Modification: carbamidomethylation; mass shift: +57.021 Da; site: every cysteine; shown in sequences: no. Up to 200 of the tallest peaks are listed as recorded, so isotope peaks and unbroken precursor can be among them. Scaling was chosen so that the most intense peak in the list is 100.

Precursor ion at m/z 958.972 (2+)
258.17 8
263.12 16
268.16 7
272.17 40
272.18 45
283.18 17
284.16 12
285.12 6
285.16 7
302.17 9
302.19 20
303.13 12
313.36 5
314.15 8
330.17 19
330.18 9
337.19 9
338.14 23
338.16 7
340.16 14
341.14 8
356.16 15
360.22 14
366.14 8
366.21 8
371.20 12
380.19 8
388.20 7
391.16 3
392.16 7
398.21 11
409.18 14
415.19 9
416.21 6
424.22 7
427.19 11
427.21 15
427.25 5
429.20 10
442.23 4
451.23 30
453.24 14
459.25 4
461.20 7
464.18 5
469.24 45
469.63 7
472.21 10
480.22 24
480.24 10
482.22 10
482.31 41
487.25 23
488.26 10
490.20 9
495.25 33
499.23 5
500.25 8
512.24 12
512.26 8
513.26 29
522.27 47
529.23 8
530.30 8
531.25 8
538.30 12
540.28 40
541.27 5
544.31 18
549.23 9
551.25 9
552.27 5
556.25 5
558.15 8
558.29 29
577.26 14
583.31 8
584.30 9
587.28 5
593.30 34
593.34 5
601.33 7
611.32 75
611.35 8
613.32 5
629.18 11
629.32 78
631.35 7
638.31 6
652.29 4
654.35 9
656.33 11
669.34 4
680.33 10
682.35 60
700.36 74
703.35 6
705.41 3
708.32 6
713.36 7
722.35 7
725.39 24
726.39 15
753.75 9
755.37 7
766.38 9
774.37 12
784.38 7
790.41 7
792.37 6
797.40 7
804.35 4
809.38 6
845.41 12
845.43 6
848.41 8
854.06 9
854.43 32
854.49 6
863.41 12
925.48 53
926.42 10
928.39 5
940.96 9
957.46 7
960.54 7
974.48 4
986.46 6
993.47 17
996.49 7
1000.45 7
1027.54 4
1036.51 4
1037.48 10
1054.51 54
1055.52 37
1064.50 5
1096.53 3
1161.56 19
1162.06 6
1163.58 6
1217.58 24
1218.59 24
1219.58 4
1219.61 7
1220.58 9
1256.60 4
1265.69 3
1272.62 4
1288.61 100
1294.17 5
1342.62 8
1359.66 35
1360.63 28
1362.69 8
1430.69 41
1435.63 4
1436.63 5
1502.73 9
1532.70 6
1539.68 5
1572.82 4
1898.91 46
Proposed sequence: GGTLSAAAAYEAENEPLPR (98%)
PTMs: none | Elemental formula: C82H129N23O30 | Intensity explained: 45% | Cleavages seen: 13 of 18 | Neutral mass: 1915.929 Da | Order taken from the database: G1-S5, P18-R19
Marked peaks: {"272.17": "y2", "285.16": "internal AAAA", "398.21": "b5-H2O", "416.21": "b5", "469.24": "b6-H2O", "482.31": "y4", "487.25": "b6", "540.28": "b7-H2O", "558.29": "b7", "593.34": "y5-H2O", "601.33": "a8", "611.32": "b8-H2O", "611.35": "y5", "629.32": "b8", "680.33": "y12²⁺", "682.35": "b9-H2O", "700.36": "b9", "725.39": "y6", "726.39": "y6 M+1", "845.41": "b10-H2O", "854.43": "y7", "863.41": "b10", "925.48": "y8", "1036.51": "y9-H2O", "1037.48": "y9-NH3", "1054.51": "y9", "1055.52": "y9 M+1", "1217.58": "y10", "1218.59": "y10 M+1", "1219.58": "y10 M+2", "1288.61": "y11", "1342.62": "y12-NH3", "1359.66": "y12", "1430.69": "y13", "1435.63": "b15", "1436.63": "b15 M+1", "1532.70": "b16"}

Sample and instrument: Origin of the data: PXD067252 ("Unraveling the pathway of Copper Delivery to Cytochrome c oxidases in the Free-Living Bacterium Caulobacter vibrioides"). Derived from Caulobacter vibrioides NA1000. Recorded for this sample: strain: NA1000; material: whole cells. Digestion enzyme: trypsin. The spectra were recorded on timsTOF Pro.